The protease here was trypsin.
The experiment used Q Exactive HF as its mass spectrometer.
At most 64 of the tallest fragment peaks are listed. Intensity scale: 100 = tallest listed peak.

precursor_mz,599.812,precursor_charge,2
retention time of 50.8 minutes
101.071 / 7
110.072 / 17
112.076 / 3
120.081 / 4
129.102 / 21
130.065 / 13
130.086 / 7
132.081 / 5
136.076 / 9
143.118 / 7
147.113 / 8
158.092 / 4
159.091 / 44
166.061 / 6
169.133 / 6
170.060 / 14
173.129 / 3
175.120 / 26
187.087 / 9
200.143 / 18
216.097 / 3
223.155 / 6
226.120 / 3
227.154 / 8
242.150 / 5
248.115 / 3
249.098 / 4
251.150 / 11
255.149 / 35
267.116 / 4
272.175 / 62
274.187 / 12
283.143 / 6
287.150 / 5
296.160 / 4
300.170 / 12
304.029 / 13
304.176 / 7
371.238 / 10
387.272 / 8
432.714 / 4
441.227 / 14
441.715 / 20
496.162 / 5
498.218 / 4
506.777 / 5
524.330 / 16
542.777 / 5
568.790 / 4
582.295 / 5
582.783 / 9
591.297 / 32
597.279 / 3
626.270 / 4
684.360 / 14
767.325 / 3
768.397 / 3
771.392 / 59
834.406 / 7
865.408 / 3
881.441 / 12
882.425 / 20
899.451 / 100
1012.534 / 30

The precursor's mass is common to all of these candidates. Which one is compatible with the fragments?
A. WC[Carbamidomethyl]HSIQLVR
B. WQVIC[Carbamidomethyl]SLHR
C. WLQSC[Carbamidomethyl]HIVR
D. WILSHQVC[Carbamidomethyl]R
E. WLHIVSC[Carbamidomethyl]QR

C, peptide WLQSC[Carbamidomethyl]HIVR.

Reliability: 0.99
Fragment matches: immonium Q at 101.07 | immonium H at 110.07 | y1-NH3 at 158.09 | immonium W at 159.09 | y1 at 175.12 | QS internal at 216.10 | HI-CO internal at 223.16 | LQ internal at 242.15 | HI internal at 251.15 | a2 at 272.18 | y2 at 274.19 | b2 at 300.17 | y3 at 387.27 | y7-H2O++ at 441.23 | y7-NH3++ at 441.72 | y4 at 524.33 | precursor-NH3++ at 591.30 | y5 at 684.36 | y6 at 771.39 | y7-H2O at 881.44 | y7-NH3 at 882.43 | y7 at 899.45 | y8 at 1012.53